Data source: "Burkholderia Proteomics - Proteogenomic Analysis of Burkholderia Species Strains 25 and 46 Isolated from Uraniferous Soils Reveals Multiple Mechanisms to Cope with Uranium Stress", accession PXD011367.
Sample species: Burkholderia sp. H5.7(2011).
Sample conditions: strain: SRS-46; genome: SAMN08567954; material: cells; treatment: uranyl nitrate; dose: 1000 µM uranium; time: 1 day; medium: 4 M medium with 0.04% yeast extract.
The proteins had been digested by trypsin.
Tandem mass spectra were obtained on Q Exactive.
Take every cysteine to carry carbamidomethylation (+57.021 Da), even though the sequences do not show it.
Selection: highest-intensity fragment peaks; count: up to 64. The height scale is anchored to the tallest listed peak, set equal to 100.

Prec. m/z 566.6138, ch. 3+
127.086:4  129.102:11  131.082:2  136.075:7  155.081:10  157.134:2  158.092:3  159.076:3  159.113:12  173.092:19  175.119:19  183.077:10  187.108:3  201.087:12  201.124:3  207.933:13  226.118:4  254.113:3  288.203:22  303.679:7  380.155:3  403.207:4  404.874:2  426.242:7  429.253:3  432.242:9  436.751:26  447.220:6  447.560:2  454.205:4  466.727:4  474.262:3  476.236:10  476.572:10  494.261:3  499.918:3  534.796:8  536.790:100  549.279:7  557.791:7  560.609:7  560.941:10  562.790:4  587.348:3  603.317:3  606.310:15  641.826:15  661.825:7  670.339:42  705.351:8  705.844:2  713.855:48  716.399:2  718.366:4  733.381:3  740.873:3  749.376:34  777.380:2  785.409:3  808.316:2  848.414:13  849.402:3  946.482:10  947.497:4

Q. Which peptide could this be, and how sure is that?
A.
1. EAASGASHDERLGELR - 99%

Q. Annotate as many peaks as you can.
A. y1 (175.119), y2 (288.203), y4 (474.262), y5 (587.348), y7++ (436.751), y8++ (494.261), y9++ (562.790), y10++ (606.310), y11++ (641.826), y12++ (670.339), y13++ (713.855), y13+++ (476.236), y14++ (749.376), y14+++ (499.918), b2 (201.087), y1-NH3 (158.092), y12-NH3++ (661.825), b2-H2O (183.077), b3-H2O (254.113), b9-H2O (808.316), a2 (173.092), parent-H2O+++ (560.609), parent-NH3+++ (560.941), int AS-CO (131.082), int AS (159.076), y13+++ isotope (476.572)